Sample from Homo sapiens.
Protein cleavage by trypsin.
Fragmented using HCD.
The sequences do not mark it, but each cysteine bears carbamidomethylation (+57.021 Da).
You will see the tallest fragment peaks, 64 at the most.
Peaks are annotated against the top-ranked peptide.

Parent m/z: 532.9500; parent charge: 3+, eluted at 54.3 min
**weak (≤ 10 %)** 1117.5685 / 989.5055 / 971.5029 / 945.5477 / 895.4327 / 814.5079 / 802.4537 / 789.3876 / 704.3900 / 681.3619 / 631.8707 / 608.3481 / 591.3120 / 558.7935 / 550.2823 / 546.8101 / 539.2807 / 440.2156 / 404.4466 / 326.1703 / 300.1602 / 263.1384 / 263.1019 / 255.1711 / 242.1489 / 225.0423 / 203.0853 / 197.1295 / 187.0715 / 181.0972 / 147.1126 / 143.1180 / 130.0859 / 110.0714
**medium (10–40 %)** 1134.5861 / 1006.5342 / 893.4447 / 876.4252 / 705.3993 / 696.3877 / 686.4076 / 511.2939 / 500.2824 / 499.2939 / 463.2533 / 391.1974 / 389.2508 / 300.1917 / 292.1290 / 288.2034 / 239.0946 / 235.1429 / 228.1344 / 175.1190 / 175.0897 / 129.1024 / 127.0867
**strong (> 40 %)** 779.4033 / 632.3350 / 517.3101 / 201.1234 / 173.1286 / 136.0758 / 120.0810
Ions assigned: y1 +R at 175.1190; y2 +L at 288.2034; y3 +T at 389.2508; y4 +Q at 517.3101; y5 +D at 632.3350; y6 +F at 779.4033; y7 +N at 893.4447; y8 +L at 1006.5342; y9 +Q at 1134.5861; b2 +SL at 201.1234; b3 +V at 300.1917; b4 +Y at 463.2533; b5 +Q at 591.3120; b6 +L at 704.3900; y4-H2O at 499.2939; y4-NH3 at 500.2824; y7-NH3 at 876.4252; y8-NH3 at 989.5055; y9-NH3 at 1117.5685; y9-H2O²⁺ at 558.7935; a2 at 173.1286; LN internal at 228.1344; VY-CO internal at 235.1429; QL internal at 242.1489; FD internal at 263.1019; VY internal at 263.1384; YQ internal at 292.1290; VYQ internal at 391.1974; Imm-F at 120.0810; Imm-Y at 136.0758
Leading candidate: SLVYQLNFDQTLR, secure, 99%
Matched intensity: 75%
Protein match: Alpha-1,6-mannosyl-glycoprotein 2-beta-N-acetylglucosaminyltransferase (MGAT2, Q10469)
Protein positions: 93-105
Species: Homo sapiens